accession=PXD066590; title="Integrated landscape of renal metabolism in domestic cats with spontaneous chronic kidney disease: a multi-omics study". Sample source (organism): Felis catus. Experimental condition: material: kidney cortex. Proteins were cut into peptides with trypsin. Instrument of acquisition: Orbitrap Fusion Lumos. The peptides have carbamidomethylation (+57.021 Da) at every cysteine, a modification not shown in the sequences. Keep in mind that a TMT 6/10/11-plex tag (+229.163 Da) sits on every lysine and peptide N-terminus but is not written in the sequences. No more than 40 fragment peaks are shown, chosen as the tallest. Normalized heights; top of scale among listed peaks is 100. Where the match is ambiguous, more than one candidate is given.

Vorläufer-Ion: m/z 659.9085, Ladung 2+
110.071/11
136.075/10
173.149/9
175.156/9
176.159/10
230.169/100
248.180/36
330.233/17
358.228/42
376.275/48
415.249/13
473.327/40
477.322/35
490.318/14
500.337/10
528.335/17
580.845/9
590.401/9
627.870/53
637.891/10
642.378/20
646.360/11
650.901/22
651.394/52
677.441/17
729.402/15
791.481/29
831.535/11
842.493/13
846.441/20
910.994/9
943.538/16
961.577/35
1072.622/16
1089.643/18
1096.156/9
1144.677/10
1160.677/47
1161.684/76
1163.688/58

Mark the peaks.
{"376.275": "y1 +K", "477.322": "y2 +T", "590.401": "y3 +L", "677.441": "y4 +S", "791.481": "y5 +N", "961.577": "y7 +GL", "358.228": "b1 +Q", "415.249": "b2 +G", "528.335": "b3 +L", "642.378": "b4 +N", "729.402": "b5 +S", "842.493": "b6 +L", "943.538": "b7 +T", "330.233": "a1", "500.337": "a3", "650.901": "prec-H2O++", "651.394": "prec-NH3++", "230.169": "cleaved tag"}

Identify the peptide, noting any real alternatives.
1. QGLNSLTK | almost certain, 99%